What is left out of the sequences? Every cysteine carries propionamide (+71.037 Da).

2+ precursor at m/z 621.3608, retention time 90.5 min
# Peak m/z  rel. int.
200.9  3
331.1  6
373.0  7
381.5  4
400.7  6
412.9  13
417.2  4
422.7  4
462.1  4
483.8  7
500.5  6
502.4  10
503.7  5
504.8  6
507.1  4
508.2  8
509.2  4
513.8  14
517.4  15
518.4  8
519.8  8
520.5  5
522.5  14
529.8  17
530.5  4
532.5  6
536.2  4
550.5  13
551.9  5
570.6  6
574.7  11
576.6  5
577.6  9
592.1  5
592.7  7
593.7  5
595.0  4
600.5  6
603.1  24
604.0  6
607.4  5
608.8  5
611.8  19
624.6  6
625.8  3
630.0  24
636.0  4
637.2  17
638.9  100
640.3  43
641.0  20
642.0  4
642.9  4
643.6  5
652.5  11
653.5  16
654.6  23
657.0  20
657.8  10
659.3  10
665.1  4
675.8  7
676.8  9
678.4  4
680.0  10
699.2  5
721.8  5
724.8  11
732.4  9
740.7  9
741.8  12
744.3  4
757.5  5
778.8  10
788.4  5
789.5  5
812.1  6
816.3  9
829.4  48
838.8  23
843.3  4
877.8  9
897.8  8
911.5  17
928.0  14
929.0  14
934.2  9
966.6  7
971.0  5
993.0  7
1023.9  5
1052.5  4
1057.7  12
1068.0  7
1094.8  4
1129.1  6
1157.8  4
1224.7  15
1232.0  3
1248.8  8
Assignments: y3 +LAK 331.1 | y5 +DA 517.4 | y8 +AQI 829.4 | y10 +EV 1057.7 | b9 911.5
Proposed sequence: ALEVAQIDALAK, very likely
Modified residues: none; Protein: Large ribosomal subunit protein uL10 (rplJ, A0ABQ0E692); Protein positions: 115-126; Neutral mass: 1240.707 Da

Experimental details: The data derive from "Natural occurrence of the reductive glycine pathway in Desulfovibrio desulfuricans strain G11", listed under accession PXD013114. The sample was obtained from Desulfovibrio falkowii. Cell pellets sonicated; 10 µg protein on C18 Empore stage-tip, DTT reduction, alkylation, on-tip trypsin digestion; nanoLC (Magic C18AQ) with LTQ-Orbitrap XL, label-free. The sample: strain: G11 (DSM 7057); material: cells; medium: heterotrophic (acetate/H2/CO2/sulphate); time: late exponential phase. The protease here was trypsin. Fragmentation type: CID. Low-resolution MS/MS; allow 0.5 m/z on fragment masses.